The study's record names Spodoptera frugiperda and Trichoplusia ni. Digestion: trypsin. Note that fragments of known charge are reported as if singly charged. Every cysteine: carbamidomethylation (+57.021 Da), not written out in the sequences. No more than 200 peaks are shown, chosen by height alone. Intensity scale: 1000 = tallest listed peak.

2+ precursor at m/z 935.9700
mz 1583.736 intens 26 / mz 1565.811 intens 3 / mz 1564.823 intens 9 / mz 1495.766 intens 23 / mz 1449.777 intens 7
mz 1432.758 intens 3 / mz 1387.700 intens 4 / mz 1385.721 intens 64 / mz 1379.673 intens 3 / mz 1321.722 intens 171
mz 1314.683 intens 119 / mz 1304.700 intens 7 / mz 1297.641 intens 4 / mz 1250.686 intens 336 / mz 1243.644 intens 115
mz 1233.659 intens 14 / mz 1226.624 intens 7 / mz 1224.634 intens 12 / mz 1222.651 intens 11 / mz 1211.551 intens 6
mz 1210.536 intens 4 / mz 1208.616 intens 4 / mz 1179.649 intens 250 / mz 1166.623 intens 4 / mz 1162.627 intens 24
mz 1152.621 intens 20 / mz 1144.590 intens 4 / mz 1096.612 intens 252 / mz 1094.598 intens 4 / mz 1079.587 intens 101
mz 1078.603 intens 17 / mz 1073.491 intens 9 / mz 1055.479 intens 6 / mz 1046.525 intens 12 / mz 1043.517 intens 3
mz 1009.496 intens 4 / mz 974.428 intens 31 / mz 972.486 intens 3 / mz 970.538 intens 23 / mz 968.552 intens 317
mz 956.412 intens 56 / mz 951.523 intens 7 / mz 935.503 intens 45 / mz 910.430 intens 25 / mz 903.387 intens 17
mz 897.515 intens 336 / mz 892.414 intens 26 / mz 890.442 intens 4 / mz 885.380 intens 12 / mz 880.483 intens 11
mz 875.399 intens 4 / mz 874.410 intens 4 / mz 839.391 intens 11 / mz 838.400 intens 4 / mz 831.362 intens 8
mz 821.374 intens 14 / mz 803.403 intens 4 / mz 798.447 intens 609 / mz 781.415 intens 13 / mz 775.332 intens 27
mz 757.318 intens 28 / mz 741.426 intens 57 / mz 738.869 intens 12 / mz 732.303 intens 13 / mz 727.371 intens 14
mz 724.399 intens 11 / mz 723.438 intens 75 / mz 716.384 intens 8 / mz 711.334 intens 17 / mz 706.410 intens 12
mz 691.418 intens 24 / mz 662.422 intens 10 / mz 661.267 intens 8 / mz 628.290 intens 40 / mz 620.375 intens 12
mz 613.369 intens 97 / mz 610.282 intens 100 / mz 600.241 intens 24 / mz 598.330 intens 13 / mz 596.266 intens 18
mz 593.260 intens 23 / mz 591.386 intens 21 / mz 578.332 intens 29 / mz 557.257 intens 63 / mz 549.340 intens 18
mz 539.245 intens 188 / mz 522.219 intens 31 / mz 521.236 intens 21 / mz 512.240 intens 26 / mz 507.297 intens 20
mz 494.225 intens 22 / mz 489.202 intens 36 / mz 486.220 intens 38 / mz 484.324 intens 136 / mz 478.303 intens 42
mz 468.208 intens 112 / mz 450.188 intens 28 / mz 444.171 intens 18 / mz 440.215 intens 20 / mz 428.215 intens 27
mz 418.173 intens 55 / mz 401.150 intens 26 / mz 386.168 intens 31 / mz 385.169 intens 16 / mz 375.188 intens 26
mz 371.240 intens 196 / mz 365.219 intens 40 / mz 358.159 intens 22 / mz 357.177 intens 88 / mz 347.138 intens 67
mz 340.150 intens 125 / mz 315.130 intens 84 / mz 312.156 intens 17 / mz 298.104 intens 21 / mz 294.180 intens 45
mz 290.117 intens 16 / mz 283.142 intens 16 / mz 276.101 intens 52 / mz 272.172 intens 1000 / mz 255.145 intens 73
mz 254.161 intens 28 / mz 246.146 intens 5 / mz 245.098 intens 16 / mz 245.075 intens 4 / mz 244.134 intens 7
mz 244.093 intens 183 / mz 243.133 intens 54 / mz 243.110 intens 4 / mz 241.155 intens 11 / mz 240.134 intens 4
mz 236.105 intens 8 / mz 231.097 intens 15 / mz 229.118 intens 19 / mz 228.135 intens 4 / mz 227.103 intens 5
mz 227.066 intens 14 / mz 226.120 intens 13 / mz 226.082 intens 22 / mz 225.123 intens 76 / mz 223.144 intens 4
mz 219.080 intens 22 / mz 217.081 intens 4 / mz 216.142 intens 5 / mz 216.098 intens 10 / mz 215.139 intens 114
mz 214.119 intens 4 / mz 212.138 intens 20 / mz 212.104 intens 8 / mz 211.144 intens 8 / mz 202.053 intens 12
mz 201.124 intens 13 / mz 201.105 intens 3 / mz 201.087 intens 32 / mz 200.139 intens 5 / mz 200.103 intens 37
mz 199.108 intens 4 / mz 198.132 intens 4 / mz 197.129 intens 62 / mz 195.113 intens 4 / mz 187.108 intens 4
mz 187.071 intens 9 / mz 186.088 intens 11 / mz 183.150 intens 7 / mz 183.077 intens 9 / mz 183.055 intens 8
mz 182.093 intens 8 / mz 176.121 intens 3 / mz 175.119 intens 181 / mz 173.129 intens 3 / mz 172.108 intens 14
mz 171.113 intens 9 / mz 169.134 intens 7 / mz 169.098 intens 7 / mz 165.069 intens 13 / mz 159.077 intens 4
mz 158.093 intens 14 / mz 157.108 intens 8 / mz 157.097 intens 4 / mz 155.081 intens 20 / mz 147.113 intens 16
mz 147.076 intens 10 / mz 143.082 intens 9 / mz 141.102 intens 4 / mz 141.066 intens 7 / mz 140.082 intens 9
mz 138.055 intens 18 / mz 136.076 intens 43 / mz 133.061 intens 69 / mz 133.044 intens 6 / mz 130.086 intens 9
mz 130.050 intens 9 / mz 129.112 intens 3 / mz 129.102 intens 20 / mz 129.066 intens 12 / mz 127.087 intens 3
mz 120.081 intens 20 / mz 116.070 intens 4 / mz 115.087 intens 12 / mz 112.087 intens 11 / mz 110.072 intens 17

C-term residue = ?
Arginine [R].

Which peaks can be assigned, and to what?
175.119,y1
272.172,y2
371.240,y3
484.324,y4
613.369,y5
741.426,y6
798.447,y7
897.515,y8
968.552,y9
1096.612,y10
1243.644,y11
1314.683,y12
1385.721,y13
243.133,b2
358.159,b3
486.220,b4
557.257,b5
628.290,b6
775.332,b7
903.387,b8
974.428,b9
1073.491,b10
157.108,y1-H2O
158.093,y1-NH3
254.161,y2-H2O
255.145,y2-NH3
724.399,y6-NH3
781.415,y7-NH3
880.483,y8-NH3
951.523,y9-NH3
1078.603,y10-H2O
1079.587,y10-NH3
1179.649,y11-CH4SO
1226.624,y11-NH3
1250.686,y12-CH4SO
1321.722,y13-CH4SO
1449.777,y14-CH4SO
1495.766,y14-H2O
225.123,b2-H2O
340.150,b3-H2O
468.208,b4-H2O
539.245,b5-H2O
610.282,b6-H2O
711.334,b7-CH4SO
757.318,b7-H2O
839.391,b8-CH4SO
885.380,b8-H2O
910.430,b9-CH4SO
956.412,b9-H2O
1009.496,b10-CH4SO
1055.479,b10-H2O
215.139,a2
875.399,a8
115.087,int(AA-CO)
129.102,int(VG-CO)
143.082,int(AA)
157.097,int(VG)
169.134,int(VP-CO)
171.113,int(AV)
172.108,int(QA-CO)
186.088,int(GQ)
197.129,int(VP)
200.103,int(QA)
201.124,int(LD-CO)
216.098,int(DQ-CO)
219.080,int(AM[Oxidation])
228.135,int(AVG)
229.118,int(LD)
244.093,int(DQ)
276.101,int(M[Oxidation]Q)
290.117,int(AAM[Oxidation])
315.130,int(DQA)
347.138,int(AM[Oxidation]Q)
357.177,int(LDQ)
386.168,int(DQAA)
418.173,int(QAAM[Oxidation])
428.215,int(LDQA)
112.087,imm. R-NH3
129.112,imm. R
176.121,y1 isotope
198.132,int(VP) isotope
201.105,int(QA) isotope
216.142,a2 isotope
244.134,b2 isotope
245.098,int(DQ) isotope

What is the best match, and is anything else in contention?
ELDQAAM[Oxidation]QAVGQELVPR, probability 0.99

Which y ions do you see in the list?
y1, y2, y3, y4, y5, y6, y7, y8, y9, y10, y11, y12 and y13.

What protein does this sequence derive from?
Talin-1 (LOC118280010, A0A9R0F135, Spodoptera frugiperda), residues 1691 to 1707 (not unique: other genes encoding it, 1).

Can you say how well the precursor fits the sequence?
With a calculated m/z of 935.9700, the error comes to 0.0 ppm.